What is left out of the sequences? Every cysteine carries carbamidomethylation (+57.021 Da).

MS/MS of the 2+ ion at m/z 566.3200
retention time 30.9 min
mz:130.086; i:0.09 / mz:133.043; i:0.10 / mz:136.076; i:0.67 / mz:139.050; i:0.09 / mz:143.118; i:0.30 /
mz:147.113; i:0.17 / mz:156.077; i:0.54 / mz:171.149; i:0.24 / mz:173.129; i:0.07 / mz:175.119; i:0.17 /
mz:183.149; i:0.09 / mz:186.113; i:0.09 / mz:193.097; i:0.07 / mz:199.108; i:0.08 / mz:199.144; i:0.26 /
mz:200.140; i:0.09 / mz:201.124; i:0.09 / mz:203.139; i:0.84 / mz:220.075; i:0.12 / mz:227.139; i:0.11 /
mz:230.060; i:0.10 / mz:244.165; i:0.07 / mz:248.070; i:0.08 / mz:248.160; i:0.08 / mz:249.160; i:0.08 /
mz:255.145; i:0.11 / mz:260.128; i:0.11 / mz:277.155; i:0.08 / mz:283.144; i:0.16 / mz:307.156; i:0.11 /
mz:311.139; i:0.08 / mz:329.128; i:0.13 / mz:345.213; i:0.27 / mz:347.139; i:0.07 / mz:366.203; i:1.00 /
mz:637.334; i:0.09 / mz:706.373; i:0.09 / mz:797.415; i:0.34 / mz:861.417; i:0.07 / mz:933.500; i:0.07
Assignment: VVNISSLQGSK
Confidence in the match: 0.90
Other contenders: -
Modified residues: none | Elemental formula: C48H86N14O17 | Error: -3.6 ppm | Explained intensity: 13% | Backbone bonds with an ion: 3 of 10
Peak assignments: y1-NH3 (130.086), y1 (147.113), a2 (171.149), b2 (199.144), y7 (706.373), y9 (933.500)

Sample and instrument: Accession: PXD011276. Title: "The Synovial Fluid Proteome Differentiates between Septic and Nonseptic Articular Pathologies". organism=Equus caballus. The sample: material: synovial fluid; health: healthy; collection: post mortem, abattoir; extract: ProteoMiner low-abundance protein enrichment, on-bead tryptic digest. Proteins were subjected to digestion with trypsin. MS used: Q Exactive.